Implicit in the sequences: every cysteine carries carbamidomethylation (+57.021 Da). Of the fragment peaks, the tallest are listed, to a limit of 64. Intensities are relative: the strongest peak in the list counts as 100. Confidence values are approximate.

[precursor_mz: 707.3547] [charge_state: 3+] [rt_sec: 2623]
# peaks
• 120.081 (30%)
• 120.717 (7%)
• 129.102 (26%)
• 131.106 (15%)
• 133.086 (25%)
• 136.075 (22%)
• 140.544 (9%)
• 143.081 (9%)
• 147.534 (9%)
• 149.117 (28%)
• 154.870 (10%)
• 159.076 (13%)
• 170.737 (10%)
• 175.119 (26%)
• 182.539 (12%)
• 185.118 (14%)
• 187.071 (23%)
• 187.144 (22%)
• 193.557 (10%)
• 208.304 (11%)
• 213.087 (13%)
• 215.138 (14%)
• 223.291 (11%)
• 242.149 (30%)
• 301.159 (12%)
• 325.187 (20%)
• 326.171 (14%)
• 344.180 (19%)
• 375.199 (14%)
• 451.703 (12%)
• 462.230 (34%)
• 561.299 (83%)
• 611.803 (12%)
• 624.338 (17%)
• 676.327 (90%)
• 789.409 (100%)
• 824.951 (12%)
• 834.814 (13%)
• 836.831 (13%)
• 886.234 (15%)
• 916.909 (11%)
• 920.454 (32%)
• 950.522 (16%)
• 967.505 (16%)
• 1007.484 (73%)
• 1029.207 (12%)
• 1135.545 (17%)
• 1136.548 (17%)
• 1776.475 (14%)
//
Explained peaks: 159.076 a2; 175.119 y1; 187.071 b2; 187.144 internal TI-CO; 215.138 internal TI; 242.149 internal IQ; 326.171 internal TIE-H2O; 344.180 internal TIE; 375.199 y3; 462.230 y4; 561.299 y5; 624.338 b6-H2O; 676.327 y6; 789.409 y7; 920.454 y8; 967.505 y17(2+); 1007.484 y9; 1135.545 y10; 1136.548 y10 iso1
Peptide: DAIQTIETIQSMIDVSAER, 99%
Chemical formula: C88H150N24O34S | Precursor error: -2.1 ppm | Neutral mass: 2119.042 Da | Order not fixed by the main ion series: D1-A2, I3-I9, A17-E18

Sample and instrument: Cleaved with trypsin. Instrument | Orbitrap Fusion.